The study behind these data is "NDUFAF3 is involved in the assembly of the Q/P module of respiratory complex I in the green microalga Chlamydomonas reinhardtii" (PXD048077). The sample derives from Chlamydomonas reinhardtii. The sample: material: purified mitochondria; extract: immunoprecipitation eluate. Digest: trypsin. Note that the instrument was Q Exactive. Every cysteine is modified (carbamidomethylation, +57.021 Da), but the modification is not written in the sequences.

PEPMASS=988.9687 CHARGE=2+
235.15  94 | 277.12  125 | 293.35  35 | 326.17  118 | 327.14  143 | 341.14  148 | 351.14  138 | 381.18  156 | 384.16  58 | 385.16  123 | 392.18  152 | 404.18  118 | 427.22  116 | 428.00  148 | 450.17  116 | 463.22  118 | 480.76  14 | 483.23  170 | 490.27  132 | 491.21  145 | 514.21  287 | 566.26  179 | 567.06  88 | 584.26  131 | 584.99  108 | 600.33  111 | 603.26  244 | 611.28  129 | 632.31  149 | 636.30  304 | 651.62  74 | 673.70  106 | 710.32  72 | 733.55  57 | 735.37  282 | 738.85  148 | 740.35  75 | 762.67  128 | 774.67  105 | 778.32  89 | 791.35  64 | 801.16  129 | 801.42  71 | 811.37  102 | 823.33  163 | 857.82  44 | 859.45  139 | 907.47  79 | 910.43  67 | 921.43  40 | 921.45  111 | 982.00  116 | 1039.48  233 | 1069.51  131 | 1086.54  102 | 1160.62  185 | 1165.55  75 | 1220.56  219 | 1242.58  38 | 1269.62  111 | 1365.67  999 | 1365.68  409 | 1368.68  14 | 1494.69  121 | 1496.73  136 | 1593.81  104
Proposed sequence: GYYVEPTVFADVKDDMK (probable, 90%)
Mods: none | Calculated monoisotopic mass: 1975.9237 Da | Precursor mass error: -0.4 ppm | Explained intensity: 16% | Bonds covered: 6 of 16 | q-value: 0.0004 | Species: Chlamydomonas reinhardtii | Measured neutral mass: 1975.923 Da | Order taken from the database: G1-Y3, P6-F9, A10-D11, K13-K17
Ion assignments: y5 = 636.30; y6 = 735.37; y8 = 921.43; y12 = 1365.68; y13 = 1494.69; y14 = 1593.81; b3 = 384.16; b11 = 1242.58; y13-H2O^2+ = 738.85